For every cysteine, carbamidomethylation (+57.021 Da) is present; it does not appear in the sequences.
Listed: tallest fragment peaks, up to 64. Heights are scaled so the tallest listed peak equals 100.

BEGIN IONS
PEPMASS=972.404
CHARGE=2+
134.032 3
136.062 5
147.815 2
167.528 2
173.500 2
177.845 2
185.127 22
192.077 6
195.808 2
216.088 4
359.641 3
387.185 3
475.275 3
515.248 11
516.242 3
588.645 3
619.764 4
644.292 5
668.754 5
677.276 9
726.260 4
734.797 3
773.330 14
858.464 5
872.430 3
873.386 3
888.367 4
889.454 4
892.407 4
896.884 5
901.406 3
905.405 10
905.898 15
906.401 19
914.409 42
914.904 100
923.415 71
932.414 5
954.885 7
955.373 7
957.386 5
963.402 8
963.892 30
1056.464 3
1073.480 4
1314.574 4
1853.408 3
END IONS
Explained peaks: 185.13: y1 +R(+10), 387.19: y3 +SD, 515.25: y5 +GA, 644.29: y6 +E, 773.33: y7 +E, 888.37: y8 +D, 668.75: y11^2 +R(+10)DS(ph), 726.26: y12^2 +D, 889.45: b7, 1056.46: b8 +S(ph), 957.39: y9-98, 619.76: y11-98^2, 677.28: y12-98^2, 475.28: b4-18, 872.43: b7-17, 1073.48: b9-98, 734.80: b12-18^2, 923.42: p-98^2, 963.40: p-18^2, 963.89: p-17^2
Sequence: QK(+8)IDDR(+10)DS(ph)DEEGASDR(+10)
Confidence: 99%
Modified residues: a heavy SILAC label on K2, a heavy SILAC label on R6, phosphorylation on S8 and a heavy SILAC label on R16
Chemical formula: C52[13C]18H115N14[15N]10O37P
Calculated mass: 1942.7900 Da
Bonds covered: 9 of 15
Protein: ATP-dependent RNA helicase DDX54 (DDX54, Q8TDD1)
Location: 775-790
Measured neutral mass: 1942.793 Da

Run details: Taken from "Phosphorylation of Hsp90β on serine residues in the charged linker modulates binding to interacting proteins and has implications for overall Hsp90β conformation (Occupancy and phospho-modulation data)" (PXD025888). Derived from Homo sapiens. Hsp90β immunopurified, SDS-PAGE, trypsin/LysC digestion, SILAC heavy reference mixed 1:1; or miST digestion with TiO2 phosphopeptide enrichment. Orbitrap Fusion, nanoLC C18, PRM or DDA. Instrument of acquisition: Orbitrap Fusion.